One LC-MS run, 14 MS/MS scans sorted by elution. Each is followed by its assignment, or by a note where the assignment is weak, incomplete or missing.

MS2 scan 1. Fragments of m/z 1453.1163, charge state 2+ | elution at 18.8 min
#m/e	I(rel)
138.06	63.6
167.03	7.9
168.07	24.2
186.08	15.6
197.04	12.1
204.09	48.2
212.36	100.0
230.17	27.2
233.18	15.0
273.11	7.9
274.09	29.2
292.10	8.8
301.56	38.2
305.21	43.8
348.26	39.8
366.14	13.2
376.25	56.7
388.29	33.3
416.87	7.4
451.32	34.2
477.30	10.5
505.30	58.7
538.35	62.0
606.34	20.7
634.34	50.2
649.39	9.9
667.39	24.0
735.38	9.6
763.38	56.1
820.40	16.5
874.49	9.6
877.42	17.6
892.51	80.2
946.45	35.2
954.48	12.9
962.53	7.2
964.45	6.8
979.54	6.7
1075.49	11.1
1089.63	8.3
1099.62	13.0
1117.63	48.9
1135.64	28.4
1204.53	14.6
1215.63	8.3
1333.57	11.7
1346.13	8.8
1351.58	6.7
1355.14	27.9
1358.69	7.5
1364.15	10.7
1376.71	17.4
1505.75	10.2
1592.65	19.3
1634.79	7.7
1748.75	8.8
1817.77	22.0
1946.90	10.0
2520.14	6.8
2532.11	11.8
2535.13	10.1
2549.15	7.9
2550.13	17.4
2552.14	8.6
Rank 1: (+304.21)-AEEEGGS(+79.97)EEEGSDRS(+79.97)PQESK(+304.21), strong
Modified residues: a TMTpro tag on the N-terminus, phosphorylation on S7, phosphorylation on S15 and a TMTpro tag on K20; Molecular formula: C98[13C]14H181N27[15N]4O54P2; Monoisotopic mass: 2904.2196 Da
Annotated peaks: cleaved tag = 305.21, a1 = 348.26, b1 = 376.25, y1 = 451.32, a2 = 477.30, b2 = 505.30, y2 = 538.35, a3 = 606.34, b3 = 634.34, y3-H2O = 649.39, y3 = 667.39, a4 = 735.38, b4 = 763.38, b5 = 820.40, y5-H2O = 874.49, b6 = 877.42, y5 = 892.51, b7-H3PO4 = 946.45, b8-H3PO4 = 1075.49, y7-H3PO4 = 1117.63, b9-H3PO4 = 1204.53, b10-H3PO4 = 1333.57, y10-H3PO4 = 1376.71, y11-H3PO4 = 1505.75, b13-H3PO4 = 1592.65, y12-H3PO4 = 1634.79, b14-H3PO4 = 1748.75

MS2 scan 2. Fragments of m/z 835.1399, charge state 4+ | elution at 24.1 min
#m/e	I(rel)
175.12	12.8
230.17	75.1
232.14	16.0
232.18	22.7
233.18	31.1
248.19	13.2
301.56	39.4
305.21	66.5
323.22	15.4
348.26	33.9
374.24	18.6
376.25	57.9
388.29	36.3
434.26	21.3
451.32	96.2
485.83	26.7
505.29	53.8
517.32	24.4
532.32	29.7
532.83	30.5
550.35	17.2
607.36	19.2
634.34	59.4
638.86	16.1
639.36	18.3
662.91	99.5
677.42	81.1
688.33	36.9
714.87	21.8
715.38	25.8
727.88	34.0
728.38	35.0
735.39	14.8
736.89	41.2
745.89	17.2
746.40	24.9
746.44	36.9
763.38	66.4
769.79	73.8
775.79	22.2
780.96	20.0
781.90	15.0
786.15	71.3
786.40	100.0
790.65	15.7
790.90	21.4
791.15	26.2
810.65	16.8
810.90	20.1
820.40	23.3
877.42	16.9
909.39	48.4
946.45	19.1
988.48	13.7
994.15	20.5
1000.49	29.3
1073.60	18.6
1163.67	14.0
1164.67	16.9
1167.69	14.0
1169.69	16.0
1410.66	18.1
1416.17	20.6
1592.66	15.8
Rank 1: (+304.21)-AEEEGGS(+79.97)EEEGSDRS(+79.97)PQESK(+304.21)K(+304.21), weak or (+304.21)-AEEEGGSEEEGS(+79.97)DRS(+79.97)PQESK(+304.21)K(+304.21), weak or (+304.21)-AEEEGGS(+79.97)EEEGS(+79.97)DRSPQESK(+304.21)K(+304.21), very weak
Annotated peaks for the leading candidate: cleaved tag = 305.21, a1 = 348.26, b1 = 376.25, y1 = 451.32, y3++ = 485.83, b2 = 505.29, y4++ = 550.35, b3 = 634.34, y6++ = 662.91, a4 = 735.39, b4 = 763.38, precursor-H3PO4++++ = 810.65, precursor-H3PO4++++ isotope = 810.90, b5 = 820.40, b6 = 877.42, b7-H3PO4 = 946.45, b13-H3PO4 = 1592.66

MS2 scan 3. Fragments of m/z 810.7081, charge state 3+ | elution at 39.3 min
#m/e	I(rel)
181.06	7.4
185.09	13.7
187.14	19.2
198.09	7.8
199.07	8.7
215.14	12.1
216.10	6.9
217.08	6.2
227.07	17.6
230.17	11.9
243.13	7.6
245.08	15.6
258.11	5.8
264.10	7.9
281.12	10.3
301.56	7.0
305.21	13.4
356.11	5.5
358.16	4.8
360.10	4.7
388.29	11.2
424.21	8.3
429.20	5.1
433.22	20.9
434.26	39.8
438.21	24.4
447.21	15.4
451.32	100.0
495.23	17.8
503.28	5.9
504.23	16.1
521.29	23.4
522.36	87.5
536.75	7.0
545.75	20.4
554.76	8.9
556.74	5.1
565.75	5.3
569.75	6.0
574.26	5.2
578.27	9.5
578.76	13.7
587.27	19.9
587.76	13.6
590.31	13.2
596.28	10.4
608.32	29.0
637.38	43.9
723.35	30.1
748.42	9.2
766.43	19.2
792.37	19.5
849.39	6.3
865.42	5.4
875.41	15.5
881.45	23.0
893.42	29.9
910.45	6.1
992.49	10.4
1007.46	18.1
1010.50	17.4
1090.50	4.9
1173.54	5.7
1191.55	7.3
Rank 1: (+304.21)-ESSDS(+79.97)TNTTIEDEDAK(+304.21), moderate or (+304.21)-ESSDST(+79.97)NTTIEDEDAK(+304.21), very weak
Annotated peaks for the leading candidate: internal-TI-CO = 187.14, internal-TN-H2O = 198.09, internal-TI = 215.14, internal-TN = 216.10, internal-ED-CO = 217.08, internal-ED-H2O = 227.07, internal-IE = 243.13, internal-ED = 245.08, cleaved tag = 305.21, internal-IED = 358.16, internal-DED = 360.10, b1 = 434.26, y1 = 451.32, b2-H2O = 503.28, b2 = 521.29, y2 = 522.36, b3-H2O = 590.31, b3 = 608.32, y3 = 637.38, b4 = 723.35, y4-H2O = 748.42, y4 = 766.43, b5-H3PO4 = 792.37, y5 = 881.45, b6-H3PO4 = 893.42, y6-H2O = 992.49, b7-H3PO4 = 1007.46, y6 = 1010.50

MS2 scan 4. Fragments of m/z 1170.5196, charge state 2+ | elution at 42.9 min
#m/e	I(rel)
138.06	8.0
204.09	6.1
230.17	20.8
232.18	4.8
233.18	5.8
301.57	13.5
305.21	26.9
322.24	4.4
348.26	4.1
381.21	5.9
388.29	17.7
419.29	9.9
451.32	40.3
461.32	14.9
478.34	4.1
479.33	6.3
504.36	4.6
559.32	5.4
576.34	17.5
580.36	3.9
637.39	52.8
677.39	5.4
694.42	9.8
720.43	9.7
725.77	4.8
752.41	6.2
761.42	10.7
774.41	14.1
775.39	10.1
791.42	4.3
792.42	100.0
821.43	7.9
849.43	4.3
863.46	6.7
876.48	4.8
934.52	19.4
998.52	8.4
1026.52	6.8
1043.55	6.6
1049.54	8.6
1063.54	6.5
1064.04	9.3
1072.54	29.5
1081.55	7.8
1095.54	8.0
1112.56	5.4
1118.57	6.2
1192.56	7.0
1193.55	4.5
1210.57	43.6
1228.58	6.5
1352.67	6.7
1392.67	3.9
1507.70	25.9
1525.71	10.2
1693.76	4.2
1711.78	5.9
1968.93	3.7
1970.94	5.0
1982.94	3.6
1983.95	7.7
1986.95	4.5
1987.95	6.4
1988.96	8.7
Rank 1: (+304.21)-RDTDAYS(+79.97)DLS(+79.97)DGEK(+304.21), very strong
Modified residues: a TMTpro tag on the N-terminus, phosphorylation on S7, phosphorylation on S10 and a TMTpro tag on K14; Molecular formula: C79[13C]14H150N20[15N]4O41P2; Monoisotopic mass: 2339.0217 Da
Annotated peaks: cleaved tag = 305.21, y1 = 451.32, b1 = 461.32, b2-NH3 = 559.32, b2 = 576.34, y2 = 580.36, y3 = 637.39, b3 = 677.39, y4 = 752.41, b4-H2O = 774.41, b4-NH3 = 775.39, b4 = 792.42, y5-H3PO4 = 821.43, b5 = 863.46, y6-H3PO4 = 934.52, a6 = 998.52, b6 = 1026.52, y7-H3PO4 = 1049.54, b7-H3PO4 = 1095.54, b8-H3PO4 = 1210.57

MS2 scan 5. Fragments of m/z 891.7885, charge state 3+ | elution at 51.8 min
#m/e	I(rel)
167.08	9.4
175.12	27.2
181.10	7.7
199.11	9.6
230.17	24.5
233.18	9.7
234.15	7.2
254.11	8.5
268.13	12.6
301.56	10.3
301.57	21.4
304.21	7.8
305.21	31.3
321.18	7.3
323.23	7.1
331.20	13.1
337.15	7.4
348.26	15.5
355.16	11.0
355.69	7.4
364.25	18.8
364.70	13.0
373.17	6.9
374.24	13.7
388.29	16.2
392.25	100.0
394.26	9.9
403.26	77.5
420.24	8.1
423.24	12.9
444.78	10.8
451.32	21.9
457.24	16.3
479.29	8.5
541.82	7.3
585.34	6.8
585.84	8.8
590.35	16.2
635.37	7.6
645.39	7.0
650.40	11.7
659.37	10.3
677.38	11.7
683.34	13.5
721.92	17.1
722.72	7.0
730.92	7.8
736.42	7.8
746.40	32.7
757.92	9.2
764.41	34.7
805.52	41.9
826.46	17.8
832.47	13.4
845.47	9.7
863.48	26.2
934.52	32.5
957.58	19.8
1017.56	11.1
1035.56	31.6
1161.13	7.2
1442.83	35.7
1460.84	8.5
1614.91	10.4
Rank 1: (+304.21)-SPTSSVAT(+79.97)PSSTIST(+79.97)PTK(+304.21)R, moderate or (+304.21)-SPTSSVATPSSTIS(+79.97)T(+79.97)PTK(+304.21)R, very weak or (+304.21)-SPTSSVATPSS(+79.97)TIST(+79.97)PTK(+304.21)R, very weak
Annotated peaks for the leading candidate: y1 = 175.12, internal-PT-H2O = 181.10, internal-PT = 199.11, y2++ = 304.21, cleaved tag = 305.21, a1 = 364.25, internal-PTSS = 373.17, b1 = 392.25, y4-H2O++ = 394.26, y4++ = 403.26, y5-H3PO4++ = 444.78, b3 = 590.35, b4-H2O = 659.37, b4 = 677.38, y11-H3PO4++ = 730.92, a5 = 736.42, b5-H2O = 746.40, b5 = 764.41, y4 = 805.52, b6-H2O = 845.47, b6 = 863.48, b7 = 934.52, b8-H3PO4 = 1017.56, y11-H3PO4 = 1460.84

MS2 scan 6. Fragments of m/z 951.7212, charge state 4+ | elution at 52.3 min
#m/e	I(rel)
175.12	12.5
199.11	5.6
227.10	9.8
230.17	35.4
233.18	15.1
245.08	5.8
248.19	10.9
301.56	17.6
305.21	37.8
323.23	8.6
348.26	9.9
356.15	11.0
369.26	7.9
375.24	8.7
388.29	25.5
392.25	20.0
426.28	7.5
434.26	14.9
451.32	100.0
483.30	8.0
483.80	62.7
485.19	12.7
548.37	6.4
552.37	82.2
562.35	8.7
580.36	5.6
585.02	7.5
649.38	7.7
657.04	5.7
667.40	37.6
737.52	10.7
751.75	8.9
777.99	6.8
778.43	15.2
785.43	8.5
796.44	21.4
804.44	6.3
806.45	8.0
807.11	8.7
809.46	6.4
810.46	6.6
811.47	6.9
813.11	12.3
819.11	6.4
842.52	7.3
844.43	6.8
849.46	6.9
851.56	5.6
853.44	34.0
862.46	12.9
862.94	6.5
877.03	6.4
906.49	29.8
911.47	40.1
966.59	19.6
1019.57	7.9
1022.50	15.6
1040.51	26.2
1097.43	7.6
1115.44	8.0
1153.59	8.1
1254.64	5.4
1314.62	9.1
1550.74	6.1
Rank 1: (+304.21)-K(+304.21)NDGVK(+304.21)ES(+79.97)S(+79.97)ESTNTTIEDEDTK(+304.21), very weak or (+304.21)-K(+304.21)NDGVK(+304.21)ES(+79.97)SES(+79.97)TNTTIEDEDTK(+304.21), very weak or (+304.21)-K(+304.21)NDGVK(+304.21)ES(+79.97)SEST(+79.97)NTTIEDEDTK(+304.21), very weak or (+304.21)-K(+304.21)NDGVK(+304.21)ES(+79.97)SESTNT(+79.97)TIEDEDTK(+304.21), very weak
Annotated peaks for the leading candidate: internal-ED = 245.08, cleaved tag = 305.21, b1++ = 369.26, b2++ = 426.28, y1 = 451.32, b3++ = 483.80, y2 = 552.37, internal-K(+304.21)E = 562.35, y3-H2O = 649.38, y3 = 667.40, b1 = 737.52, b6++ = 777.99, y4-H2O = 778.43, y4 = 796.44, b7++ = 842.52, b2 = 851.56, b8-H3PO4++ = 877.03, y5 = 911.47, b3 = 966.59, y6-H2O = 1022.50, y6 = 1040.51, y7 = 1153.59, y8 = 1254.64

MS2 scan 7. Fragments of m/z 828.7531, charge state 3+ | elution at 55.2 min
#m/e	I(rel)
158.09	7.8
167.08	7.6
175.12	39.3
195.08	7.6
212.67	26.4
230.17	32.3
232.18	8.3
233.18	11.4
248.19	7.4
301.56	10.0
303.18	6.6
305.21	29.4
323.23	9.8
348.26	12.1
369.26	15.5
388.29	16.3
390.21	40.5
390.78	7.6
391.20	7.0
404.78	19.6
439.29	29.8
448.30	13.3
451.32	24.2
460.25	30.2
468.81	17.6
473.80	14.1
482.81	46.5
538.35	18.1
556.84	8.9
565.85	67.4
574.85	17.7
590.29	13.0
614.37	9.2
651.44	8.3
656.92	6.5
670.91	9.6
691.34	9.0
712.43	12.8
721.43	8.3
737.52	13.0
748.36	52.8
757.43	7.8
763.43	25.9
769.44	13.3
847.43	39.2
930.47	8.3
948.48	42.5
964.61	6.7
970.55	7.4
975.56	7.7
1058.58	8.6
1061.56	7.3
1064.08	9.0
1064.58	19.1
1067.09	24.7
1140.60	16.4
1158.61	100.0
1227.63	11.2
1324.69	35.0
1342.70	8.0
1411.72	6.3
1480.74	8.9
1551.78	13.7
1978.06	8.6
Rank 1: (+304.21)-K(+304.21)AS(+79.97)SPS(+79.97)PLTVGTAESQR, weak or (+304.21)-K(+304.21)ASS(+79.97)PS(+79.97)PLTVGTAESQR, weak
Annotated peaks for the leading candidate: y1-NH3 = 158.09, y1 = 175.12, y2 = 303.18, cleaved tag = 305.21, b1++ = 369.26, y3 = 390.21, b2++ = 404.78, b3-H3PO4++ = 439.29, b4-H3PO4++ = 482.81, y5 = 590.29, y6 = 691.34, b1 = 737.52, y7 = 748.36, y8 = 847.43, y9-H2O = 930.47, y9 = 948.48, b4-H3PO4 = 964.61, y10 = 1061.56, y11-H2O = 1140.60, y11 = 1158.61, y12-H3PO4 = 1227.63, y13-H3PO4 = 1324.69, y14-H3PO4 = 1411.72

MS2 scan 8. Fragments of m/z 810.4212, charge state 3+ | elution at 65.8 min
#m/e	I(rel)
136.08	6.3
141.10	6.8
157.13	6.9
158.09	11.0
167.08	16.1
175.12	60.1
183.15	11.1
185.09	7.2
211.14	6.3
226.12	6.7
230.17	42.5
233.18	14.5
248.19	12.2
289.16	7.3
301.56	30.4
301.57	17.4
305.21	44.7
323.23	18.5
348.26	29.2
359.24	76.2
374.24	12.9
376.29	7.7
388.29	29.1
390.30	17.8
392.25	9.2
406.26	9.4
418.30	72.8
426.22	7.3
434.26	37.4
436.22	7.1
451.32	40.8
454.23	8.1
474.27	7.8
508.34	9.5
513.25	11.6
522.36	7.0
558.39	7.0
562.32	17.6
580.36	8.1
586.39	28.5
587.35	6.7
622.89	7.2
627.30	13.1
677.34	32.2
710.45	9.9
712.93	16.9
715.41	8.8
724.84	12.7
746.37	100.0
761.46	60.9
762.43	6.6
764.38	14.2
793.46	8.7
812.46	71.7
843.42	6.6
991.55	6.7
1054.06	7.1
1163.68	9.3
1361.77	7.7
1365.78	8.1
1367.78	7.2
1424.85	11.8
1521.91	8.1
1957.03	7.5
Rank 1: (+304.21)-EQDS(+79.97)PPM(+15.99)K(+304.21)PGALDAIR, very strong
Modified residues: a TMTpro tag on the N-terminus, phosphorylation on S4, oxidation on M7 and a TMTpro tag on K8; Molecular formula: C89[13C]14H172N23[15N]4O35PS; Monoisotopic mass: 2428.2319 Da; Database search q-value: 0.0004
Annotated peaks: y1-NH3 = 158.09, y1 = 175.12, internal-PGA = 226.12, cleaved tag = 305.21, y3 = 359.24, a1 = 406.26, b1 = 434.26, internal-PGALD = 454.23, y4 = 474.27, b2 = 562.32, y5 = 587.35, y9++ = 622.89, b3 = 677.34, y7 = 715.41, b4-H3PO4 = 746.37, y12-CH4SO++ = 761.46, y12++ = 793.46, y8 = 812.46, b5-H3PO4 = 843.42, y11-CH4SO = 1424.85, y12-CH4SO = 1521.91

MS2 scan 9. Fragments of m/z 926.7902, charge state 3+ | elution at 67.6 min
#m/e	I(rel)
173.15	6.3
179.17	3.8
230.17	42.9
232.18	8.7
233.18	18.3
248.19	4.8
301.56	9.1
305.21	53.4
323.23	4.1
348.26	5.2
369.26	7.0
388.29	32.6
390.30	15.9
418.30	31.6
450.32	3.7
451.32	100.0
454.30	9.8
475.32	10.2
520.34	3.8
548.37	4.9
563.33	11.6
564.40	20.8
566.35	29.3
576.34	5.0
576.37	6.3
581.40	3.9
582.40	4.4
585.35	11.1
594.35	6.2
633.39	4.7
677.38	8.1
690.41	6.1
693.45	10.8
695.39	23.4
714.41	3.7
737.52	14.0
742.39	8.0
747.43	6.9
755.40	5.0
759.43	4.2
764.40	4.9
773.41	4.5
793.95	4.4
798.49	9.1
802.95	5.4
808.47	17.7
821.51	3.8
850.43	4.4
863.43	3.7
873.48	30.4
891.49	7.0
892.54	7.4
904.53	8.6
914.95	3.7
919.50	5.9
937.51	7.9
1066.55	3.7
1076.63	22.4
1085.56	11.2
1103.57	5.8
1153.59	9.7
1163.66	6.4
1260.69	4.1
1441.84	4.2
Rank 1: (+304.21)-K(+304.21)TS(+79.97)FDENDSEELEDK(+304.21), strong or (+304.21)-K(+304.21)T(+79.97)SFDENDSEELEDK(+304.21), very weak
Modified residues: a TMTpro tag on the N-terminus, a TMTpro tag on K1, phosphorylation on S3 and a TMTpro tag on K15; Molecular formula: C97[13C]21H188N21[15N]6O46P; Monoisotopic mass: 2777.3466 Da; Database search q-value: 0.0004
Annotated peaks for the leading candidate: cleaved tag = 305.21, b1++ = 369.26, y1 = 451.32, b3-H3PO4++ = 454.30, y2 = 566.35, b5-H3PO4++ = 585.35, y3-H2O = 677.38, y3 = 695.39, b1 = 737.52, b8-H3PO4++ = 764.40, y4 = 808.47, y5-H2O = 919.50, y5 = 937.51, y6 = 1066.55, y7 = 1153.59

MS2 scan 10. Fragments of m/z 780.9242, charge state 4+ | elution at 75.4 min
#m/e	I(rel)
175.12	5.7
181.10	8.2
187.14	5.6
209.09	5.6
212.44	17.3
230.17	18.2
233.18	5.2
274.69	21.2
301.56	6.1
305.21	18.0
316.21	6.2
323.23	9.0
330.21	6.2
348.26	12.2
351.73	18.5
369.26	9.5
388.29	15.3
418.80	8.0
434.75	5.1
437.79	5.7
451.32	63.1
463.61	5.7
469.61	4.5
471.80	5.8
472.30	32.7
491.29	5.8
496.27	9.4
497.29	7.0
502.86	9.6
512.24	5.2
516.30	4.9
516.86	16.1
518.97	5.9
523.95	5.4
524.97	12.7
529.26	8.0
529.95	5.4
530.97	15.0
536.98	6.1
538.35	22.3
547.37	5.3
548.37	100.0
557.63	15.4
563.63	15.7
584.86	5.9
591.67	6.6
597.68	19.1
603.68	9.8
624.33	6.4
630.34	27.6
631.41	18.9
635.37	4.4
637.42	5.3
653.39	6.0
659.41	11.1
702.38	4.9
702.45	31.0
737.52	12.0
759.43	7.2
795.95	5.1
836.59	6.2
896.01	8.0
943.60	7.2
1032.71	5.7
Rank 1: (+304.21)-K(+304.21)HS(+79.97)PQHTTTLSLSTLAT(+79.97)PK(+304.21), very strong
Modified residues: a TMTpro tag on the N-terminus, a TMTpro tag on K1, phosphorylation on S3, phosphorylation on T17 and a TMTpro tag on K19; Molecular formula: C113[13C]21H227N29[15N]6O44P2; Monoisotopic mass: 3119.6603 Da
Annotated peaks: y2++ = 274.69, cleaved tag = 305.21, y3-H3PO4++ = 316.21, y4-H3PO4++ = 351.73, b1++ = 369.26, b2++ = 437.79, y1 = 451.32, b3-H3PO4++ = 472.30, y2 = 548.37, b5-H3PO4++ = 584.86, y3-H3PO4 = 631.41, b6-H3PO4++ = 653.39, b6++ = 702.38, y4-H3PO4 = 702.45, b1 = 737.52, b3-H3PO4 = 943.60

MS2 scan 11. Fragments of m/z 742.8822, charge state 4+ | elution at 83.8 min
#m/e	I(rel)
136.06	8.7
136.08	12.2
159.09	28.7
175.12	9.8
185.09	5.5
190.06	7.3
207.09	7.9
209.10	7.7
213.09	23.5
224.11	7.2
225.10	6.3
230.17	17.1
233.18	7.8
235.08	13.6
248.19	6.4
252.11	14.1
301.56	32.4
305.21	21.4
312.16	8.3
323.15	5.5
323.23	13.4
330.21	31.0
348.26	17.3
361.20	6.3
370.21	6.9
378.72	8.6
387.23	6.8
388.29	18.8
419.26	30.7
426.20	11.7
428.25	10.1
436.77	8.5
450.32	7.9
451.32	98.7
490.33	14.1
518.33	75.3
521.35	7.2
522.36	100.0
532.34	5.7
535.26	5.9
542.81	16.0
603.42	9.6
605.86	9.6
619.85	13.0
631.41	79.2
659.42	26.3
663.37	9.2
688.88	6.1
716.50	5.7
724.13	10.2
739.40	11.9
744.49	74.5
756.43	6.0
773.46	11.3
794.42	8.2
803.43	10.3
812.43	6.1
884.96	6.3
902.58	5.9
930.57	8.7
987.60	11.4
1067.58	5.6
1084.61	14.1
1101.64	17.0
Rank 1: (+304.21)-NVIIWGNHSST(+79.97)QYPDVNHAK(+304.21), weak or (+304.21)-NVIIWGNHSS(+79.97)TQYPDVNHAK(+304.21), weak or (+304.21)-NVIIWGNHS(+79.97)STQYPDVNHAK(+304.21), very weak or (+304.21)-NVIIWGNHSSTQY(+79.97)PDVNHAK(+304.21), very weak
Annotated peaks for the leading candidate: imm Y = 136.08, imm W = 159.09, internal-PD-CO = 185.09, internal-HS-H2O = 207.09, internal-HA = 209.10, internal-PD = 213.09, internal-NH-CO = 224.11, internal-HS = 225.10, internal-NH = 252.11, cleaved tag = 305.21, internal-PDV = 312.16, internal-NHA = 323.15, y3++ = 330.21, y4-NH3++ = 378.72, y4++ = 387.23, b1 = 419.26, internal-PDVN = 426.20, y5-NH3++ = 428.25, y5++ = 436.77, y1 = 451.32, a2 = 490.33, b2 = 518.33, y2 = 522.36, y7++ = 542.81, a3 = 603.42, b8++ = 619.85, b3 = 631.41, y3 = 659.42, b9++ = 663.37, a4 = 716.50, b4 = 744.49, y4-NH3 = 756.43, y4 = 773.46, b12-H3PO4++ = 812.43, a5 = 902.58, b5 = 930.57, b6 = 987.60, y7-NH3 = 1067.58, y7 = 1084.61, b7 = 1101.64

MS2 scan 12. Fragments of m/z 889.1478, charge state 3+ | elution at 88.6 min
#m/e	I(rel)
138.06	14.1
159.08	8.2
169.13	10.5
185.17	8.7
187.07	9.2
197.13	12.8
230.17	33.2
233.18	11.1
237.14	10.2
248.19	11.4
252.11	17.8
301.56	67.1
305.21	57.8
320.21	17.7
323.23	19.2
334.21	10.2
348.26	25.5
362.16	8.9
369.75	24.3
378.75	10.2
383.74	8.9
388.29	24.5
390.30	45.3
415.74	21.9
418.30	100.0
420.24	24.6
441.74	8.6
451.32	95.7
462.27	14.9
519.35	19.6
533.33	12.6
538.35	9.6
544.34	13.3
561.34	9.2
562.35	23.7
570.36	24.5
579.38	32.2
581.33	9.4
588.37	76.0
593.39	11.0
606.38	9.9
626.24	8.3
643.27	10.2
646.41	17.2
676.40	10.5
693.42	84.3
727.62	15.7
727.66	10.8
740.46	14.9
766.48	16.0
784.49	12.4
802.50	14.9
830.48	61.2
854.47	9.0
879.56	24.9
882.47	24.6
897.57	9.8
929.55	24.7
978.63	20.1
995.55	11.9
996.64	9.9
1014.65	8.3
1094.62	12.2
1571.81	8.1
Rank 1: (+304.21)-ITS(+79.97)PVLVGEENNVVHNQK(+304.21), very strong
Modified residues: a TMTpro tag on the N-terminus, phosphorylation on S3 and a TMTpro tag on K18; Molecular formula: C101[13C]14H192N27[15N]4O38P; Monoisotopic mass: 2664.4133 Da; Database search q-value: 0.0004
Annotated peaks: internal-GE-CO = 159.08, internal-PV-CO = 169.13, internal-GE = 187.07, internal-PV = 197.13, internal-VH = 237.14, internal-HN = 252.11, cleaved tag = 305.21, a1 = 390.30, y4++ = 415.74, b1 = 418.30, y1 = 451.32, b2 = 519.35, y2-NH3 = 562.35, y2 = 579.38, b3-H3PO4 = 588.37, y3-NH3 = 676.40, y3 = 693.42, b5-H3PO4 = 784.49, y4 = 830.48, a5 = 854.47, b5 = 882.47, b6-H3PO4 = 897.57, y5 = 929.55, b6 = 995.55, b7-H3PO4 = 996.64, b7 = 1094.62, y11 = 1571.81

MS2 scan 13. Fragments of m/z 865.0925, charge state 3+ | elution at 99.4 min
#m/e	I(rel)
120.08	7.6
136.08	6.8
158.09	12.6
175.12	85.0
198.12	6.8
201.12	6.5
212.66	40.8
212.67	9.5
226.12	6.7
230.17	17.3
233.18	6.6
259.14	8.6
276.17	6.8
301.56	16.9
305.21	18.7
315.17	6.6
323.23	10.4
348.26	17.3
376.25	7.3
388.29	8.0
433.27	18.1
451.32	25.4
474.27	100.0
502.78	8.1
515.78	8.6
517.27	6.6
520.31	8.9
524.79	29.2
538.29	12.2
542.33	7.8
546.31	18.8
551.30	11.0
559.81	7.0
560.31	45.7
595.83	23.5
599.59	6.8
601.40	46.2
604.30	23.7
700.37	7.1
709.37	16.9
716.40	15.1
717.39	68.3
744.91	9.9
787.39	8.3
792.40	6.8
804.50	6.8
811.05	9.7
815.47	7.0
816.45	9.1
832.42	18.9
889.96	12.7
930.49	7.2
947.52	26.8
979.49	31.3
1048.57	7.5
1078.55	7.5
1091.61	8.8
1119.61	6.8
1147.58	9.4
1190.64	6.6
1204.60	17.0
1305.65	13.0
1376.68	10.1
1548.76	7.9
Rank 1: (+304.21)-RGTGGVDTAATGS(+79.97)VFDISNLDR, very strong
Modified residues: a TMTpro tag on the N-terminus and phosphorylation on S13; Molecular formula: C99[13C]7H175N30[15N]2O41P; Monoisotopic mass: 2592.2506 Da
Annotated peaks: imm F = 120.08, y1-NH3 = 158.09, y1 = 175.12, internal-IS = 201.12, y4++ = 259.14, cleaved tag = 305.21, internal-ISN = 315.17, b7++ = 474.27, b8-H2O++ = 515.78, y4 = 517.27, b8++ = 524.79, b9-H2O++ = 551.30, b9++ = 560.31, b10++ = 595.83, y5 = 604.30, y6-NH3 = 700.37, b13-H3PO4++ = 709.37, b5-NH3 = 716.40, y6 = 717.39, b6-NH3 = 815.47, y7 = 832.42, b16-H3PO4++ = 889.96, b7-NH3 = 930.49, b7 = 947.52, y8 = 979.49, b8 = 1048.57, y9 = 1078.55, a9 = 1091.61, b9 = 1119.61, y10-H3PO4 = 1147.58, b10 = 1190.64, y11-H3PO4 = 1204.60, y12-H3PO4 = 1305.65, y13-H3PO4 = 1376.68, y15-H3PO4 = 1548.76

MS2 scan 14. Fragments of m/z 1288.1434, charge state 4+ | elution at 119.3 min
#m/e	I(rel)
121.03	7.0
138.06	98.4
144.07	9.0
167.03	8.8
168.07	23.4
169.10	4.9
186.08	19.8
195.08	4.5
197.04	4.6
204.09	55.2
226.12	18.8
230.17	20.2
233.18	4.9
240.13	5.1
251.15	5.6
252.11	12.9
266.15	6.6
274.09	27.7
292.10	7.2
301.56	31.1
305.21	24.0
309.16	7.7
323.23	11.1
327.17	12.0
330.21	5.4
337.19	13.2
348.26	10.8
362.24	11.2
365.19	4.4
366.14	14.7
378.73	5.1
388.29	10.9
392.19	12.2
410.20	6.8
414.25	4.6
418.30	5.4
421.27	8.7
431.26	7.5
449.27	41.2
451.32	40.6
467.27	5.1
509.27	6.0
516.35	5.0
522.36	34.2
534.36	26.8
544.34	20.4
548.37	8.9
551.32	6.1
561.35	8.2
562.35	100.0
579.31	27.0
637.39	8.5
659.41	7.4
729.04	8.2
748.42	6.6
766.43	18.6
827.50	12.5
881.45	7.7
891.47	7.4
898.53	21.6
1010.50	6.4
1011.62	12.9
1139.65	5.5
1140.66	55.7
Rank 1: not identified

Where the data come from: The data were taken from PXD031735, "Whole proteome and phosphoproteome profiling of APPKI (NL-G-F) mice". The sample is from Mus musculus. Sample details: material: brain. Proteins were proteolysed with trypsin. Fragment spectra were generated by HCD and measured on Q Exactive HF.